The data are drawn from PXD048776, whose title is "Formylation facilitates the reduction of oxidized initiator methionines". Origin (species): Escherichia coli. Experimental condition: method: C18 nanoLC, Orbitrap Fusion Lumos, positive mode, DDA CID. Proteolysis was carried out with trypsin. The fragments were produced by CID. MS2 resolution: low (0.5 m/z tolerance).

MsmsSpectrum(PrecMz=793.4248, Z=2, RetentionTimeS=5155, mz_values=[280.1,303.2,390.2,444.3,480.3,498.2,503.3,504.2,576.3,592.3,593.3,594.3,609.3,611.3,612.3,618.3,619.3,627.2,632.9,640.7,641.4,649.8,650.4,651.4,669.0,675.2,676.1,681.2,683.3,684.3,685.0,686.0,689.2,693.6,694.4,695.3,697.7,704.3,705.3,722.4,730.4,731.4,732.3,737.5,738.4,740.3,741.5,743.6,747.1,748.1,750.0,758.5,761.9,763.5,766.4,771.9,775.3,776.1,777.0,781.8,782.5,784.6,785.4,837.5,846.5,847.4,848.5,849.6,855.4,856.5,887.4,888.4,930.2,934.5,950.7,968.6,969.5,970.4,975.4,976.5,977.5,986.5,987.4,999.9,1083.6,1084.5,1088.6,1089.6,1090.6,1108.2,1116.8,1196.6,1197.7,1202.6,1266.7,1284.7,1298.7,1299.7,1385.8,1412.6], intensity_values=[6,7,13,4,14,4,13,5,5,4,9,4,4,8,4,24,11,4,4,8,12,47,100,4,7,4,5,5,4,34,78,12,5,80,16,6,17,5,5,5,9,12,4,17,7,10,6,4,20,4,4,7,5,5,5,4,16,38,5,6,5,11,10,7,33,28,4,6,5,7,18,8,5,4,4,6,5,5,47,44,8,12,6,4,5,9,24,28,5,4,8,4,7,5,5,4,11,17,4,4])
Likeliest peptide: ISSPLLEDIDLSGAR, confident
Modified residues: none; Chemical formula: C68H116N18O25; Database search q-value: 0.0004; Source protein: Cell division protein FtsZ (ftsZ, P0A9A8); Protein positions: 244-258; Taxon: Escherichia coli; Measured neutral mass: 1584.835 Da
Ion assignments: 693.6 y13²⁺, 975.4 y9, 649.8 y12²⁺, 684.3 y13-H2O²⁺, 846.5 y8, 1088.6 y10, 618.3 y6, 480.3 b5-H2O, 390.2 y4, 503.3 y5, 731.4 y7, 1298.7 y12, 619.3 y6 iso1, 784.6 precursor-H2O²⁺, 740.3 b7, 593.3 b6-H2O, 611.3 b6, 303.2 y3, 837.5 b8-H2O, 741.5 b7 iso1, 968.6 b9, 722.4 b7-H2O, 1083.6 b10, 855.4 b8, 504.2 y5 iso1, 1385.8 y13, 612.3 b6 iso1, 498.2 b5, 594.3 b6-H2O iso1, 1196.6 b11, 732.3 y7 iso1